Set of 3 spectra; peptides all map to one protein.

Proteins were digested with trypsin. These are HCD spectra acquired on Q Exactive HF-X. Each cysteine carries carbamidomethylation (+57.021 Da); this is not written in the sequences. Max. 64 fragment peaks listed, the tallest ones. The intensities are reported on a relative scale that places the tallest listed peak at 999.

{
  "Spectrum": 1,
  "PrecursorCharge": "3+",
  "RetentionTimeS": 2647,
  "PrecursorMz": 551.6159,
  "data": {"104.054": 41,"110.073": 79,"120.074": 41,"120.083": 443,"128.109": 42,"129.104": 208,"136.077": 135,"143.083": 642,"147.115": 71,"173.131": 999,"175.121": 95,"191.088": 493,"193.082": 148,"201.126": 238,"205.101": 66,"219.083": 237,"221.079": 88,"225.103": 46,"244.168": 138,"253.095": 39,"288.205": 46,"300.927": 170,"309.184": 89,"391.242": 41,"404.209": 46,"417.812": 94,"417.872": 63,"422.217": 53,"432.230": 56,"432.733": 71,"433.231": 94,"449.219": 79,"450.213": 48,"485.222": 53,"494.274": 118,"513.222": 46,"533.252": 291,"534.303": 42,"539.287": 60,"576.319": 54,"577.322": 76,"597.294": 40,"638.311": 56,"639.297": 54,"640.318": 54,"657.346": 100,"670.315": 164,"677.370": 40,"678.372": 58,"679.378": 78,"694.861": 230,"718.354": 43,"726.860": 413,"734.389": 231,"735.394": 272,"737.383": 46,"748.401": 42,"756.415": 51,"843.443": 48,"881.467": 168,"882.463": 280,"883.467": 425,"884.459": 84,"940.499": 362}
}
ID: SLLM[+15.9949]DHPSVYGYVR, near certain
Fragment ions:
175.121: y1
494.274: y4
657.346: y5
756.415: y6
843.443: y7
940.499: y8
539.287: y9²⁺
670.315: y11²⁺
726.860: y12²⁺
201.126: b2
449.219: b8²⁺
640.318: y5-NH3
694.861: y12-CH4SO²⁺
718.354: y12-NH3²⁺
173.131: a2
513.222: internal LM[+15.9949]DH
104.054: imm. M
110.073: imm. H
136.077: imm. Y
Likely also present: SMFGTGQFPK [z=2] - y1 147.115, b2 219.083, y2 244.168, y3 391.242, y5 576.319, y6 677.370, y7 734.389, y8 881.467

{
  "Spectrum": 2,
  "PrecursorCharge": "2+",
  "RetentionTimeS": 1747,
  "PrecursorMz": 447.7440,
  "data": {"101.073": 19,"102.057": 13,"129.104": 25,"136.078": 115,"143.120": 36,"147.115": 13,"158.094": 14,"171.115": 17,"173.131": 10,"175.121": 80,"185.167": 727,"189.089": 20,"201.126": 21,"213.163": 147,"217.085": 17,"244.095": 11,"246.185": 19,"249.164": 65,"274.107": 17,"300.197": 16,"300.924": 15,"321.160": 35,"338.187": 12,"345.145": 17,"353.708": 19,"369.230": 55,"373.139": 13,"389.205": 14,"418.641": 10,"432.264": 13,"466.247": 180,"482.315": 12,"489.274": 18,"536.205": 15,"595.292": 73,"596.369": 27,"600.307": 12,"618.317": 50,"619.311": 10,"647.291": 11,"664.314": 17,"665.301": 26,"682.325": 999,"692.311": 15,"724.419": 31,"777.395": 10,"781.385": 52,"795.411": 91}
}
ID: VISEGAYR, near certain
Fragment ions:
175.121: y1
338.187: y2
466.247: y4
595.292: y5
682.325: y6
795.411: y7
213.163: b2
300.197: b3
158.094: y1-NH3
321.160: y2-NH3
664.314: y6-H2O
665.301: y6-NH3
777.395: y7-H2O
389.205: y7-H2O²⁺
185.167: a2
173.131: internal IS-CO
189.089: internal SE-CO
201.126: internal IS
217.085: internal SE
274.107: internal SEG
345.145: internal SEGA
102.057: imm. E
136.078: imm. Y

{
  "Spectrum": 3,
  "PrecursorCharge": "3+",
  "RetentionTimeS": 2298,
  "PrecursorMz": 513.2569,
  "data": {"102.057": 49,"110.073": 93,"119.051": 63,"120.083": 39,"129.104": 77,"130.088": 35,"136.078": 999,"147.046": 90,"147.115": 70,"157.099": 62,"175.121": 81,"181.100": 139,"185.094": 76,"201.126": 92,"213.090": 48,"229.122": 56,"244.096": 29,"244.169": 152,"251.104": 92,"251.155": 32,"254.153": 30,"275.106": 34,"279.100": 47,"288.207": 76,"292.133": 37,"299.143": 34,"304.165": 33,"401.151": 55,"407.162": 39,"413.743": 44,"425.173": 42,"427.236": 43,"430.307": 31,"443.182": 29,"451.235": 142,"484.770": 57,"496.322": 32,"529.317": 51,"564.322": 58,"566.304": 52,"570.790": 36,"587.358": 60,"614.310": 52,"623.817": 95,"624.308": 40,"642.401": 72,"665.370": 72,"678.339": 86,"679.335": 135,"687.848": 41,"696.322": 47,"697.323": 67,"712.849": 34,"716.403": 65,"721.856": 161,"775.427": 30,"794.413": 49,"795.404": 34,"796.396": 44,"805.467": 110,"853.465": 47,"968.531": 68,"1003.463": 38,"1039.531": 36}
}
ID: YQDYYYIREPK, near certain
Fragment ions:
147.115: y1
244.169: y2
529.317: y4
642.401: y5
805.467: y6
968.531: y7
484.770: y7²⁺
566.304: y8²⁺
623.817: y9²⁺
687.848: y10²⁺
292.133: b2
407.162: b3
696.322: b10²⁺
129.104: y1-H2O
130.088: y1-NH3
679.335: y10-NH3²⁺
275.106: b2-NH3
244.096: internal QD
251.104: internal DY-CO
279.100: internal DY
102.057: imm. E
136.078: imm. Y
Likely also present: ETETIFER [z=2] - y1 175.121, y2 304.165, y3 451.235, y4 564.322, y5 665.370, y6 794.413

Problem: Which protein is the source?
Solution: Alpha,alpha-phosphotrehalase (treC, A0A7Z8D0K5, Carnobacterium divergens).

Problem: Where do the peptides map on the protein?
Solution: YQDYYYIREPK (119-129), VISEGAYR (469-476), SLLMDHPSVYGYVR (477-490).

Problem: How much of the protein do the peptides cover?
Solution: 6% of the sequence (33 out of 551 residues).